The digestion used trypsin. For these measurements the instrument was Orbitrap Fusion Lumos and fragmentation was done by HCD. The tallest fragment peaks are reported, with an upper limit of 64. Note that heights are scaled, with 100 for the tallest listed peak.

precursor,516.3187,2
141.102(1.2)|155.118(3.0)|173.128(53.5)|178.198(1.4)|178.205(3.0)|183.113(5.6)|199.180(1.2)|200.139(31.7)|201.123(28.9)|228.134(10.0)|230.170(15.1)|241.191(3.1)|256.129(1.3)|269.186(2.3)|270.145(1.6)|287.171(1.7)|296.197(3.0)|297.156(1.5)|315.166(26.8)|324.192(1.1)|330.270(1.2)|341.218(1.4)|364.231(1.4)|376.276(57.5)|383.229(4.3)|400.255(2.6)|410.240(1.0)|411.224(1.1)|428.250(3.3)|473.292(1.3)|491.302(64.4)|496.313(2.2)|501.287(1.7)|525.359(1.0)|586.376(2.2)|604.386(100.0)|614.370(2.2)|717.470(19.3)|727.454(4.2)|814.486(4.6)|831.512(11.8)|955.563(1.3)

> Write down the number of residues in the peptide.
7 amino acid residues.

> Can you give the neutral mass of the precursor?
1030.623 Da, obtained as 2 × (m/z − 1.00728).

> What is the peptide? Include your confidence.
SLNILDK[+229.1629] (confident)

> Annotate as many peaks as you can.
| m/z | ion |
|---|---|
| 173.13 | a2+ |
| 183.11 | b2-H2O+ |
| 200.14 | int. LN-CO |
| 201.12 | b2+ |
| 228.13 | int. LN |
| 230.17 | intact tag |
| 287.17 | a3+ |
| 297.16 | b3-H2O+ |
| 315.17 | b3+ |
| 341.22 | int. LNI |
| 376.28 | y1+ |
| 400.26 | a4+ |
| 410.24 | b4-H2O+ |
| 411.22 | b4-NH3+ |
| 428.25 | b4+ |
| 473.29 | y2-H2O+ |
| 491.30 | y2+ |
| 586.38 | y3-H2O+ |
| 604.39 | y3+ |
| 717.47 | y4+ |
| 814.49 | y5-NH3+ |
| 831.51 | y5+ |